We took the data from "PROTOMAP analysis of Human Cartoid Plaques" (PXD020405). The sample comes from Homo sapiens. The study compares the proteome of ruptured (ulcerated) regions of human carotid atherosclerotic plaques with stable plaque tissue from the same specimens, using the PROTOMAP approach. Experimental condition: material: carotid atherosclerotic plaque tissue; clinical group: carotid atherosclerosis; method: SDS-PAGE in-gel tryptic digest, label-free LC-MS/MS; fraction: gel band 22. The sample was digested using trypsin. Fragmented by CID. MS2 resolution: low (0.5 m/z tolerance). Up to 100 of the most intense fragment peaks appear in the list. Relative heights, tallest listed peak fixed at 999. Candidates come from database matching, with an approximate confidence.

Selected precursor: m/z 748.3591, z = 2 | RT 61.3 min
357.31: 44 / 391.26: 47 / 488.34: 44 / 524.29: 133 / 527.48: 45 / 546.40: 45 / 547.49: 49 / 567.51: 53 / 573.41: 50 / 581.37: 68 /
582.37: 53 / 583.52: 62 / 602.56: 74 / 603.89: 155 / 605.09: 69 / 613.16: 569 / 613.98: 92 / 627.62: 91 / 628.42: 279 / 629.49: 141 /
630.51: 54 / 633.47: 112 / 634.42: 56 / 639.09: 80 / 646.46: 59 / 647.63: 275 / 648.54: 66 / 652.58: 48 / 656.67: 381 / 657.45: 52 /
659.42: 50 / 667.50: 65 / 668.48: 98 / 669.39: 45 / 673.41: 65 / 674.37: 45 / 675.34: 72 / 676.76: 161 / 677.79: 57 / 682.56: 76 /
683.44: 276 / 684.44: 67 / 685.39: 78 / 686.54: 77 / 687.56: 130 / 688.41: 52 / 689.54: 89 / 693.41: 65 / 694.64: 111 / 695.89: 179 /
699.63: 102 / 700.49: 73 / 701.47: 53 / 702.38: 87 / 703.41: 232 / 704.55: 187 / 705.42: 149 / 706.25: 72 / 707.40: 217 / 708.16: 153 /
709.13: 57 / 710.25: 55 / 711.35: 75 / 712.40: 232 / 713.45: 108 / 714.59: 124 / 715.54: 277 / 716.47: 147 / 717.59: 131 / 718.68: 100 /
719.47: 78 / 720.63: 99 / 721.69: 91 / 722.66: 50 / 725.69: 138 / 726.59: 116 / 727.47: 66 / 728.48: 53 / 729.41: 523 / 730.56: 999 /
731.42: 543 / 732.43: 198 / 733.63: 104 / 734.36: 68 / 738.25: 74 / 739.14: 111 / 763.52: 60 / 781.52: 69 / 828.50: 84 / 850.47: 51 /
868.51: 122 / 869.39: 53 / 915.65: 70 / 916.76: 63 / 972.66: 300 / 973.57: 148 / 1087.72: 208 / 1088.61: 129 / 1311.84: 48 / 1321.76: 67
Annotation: b4-H2O at 391.26, b5 at 524.29, b6 at 581.37, y11++ at 613.16, y5 at 628.42, y5 isotope at 629.49, y12++ at 656.67, b7 at 668.48, b7 isotope at 669.39, y6 at 715.54, y6 isotope at 716.47, b8-H2O at 763.52, b8 at 781.52, y7 at 828.50, b9-H2O at 850.47, b9 at 868.51, b9 isotope at 869.39, y8 at 915.65, y9 at 972.66, y9 isotope at 973.57, y10 at 1087.72, y10 isotope at 1088.61, y12 at 1311.84, b13 at 1321.76
Peptide: SPSHDGSLSPLQDR [firm, 99%]
Formula: C61H98N20O24
Calculated mass: 1494.7063 Da
Mass error: -1.8 ppm
Matched intensity: 28%
Bond coverage: 9 of 13
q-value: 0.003
Organism: Homo sapiens
Peptide ends: one end was not made by the enzyme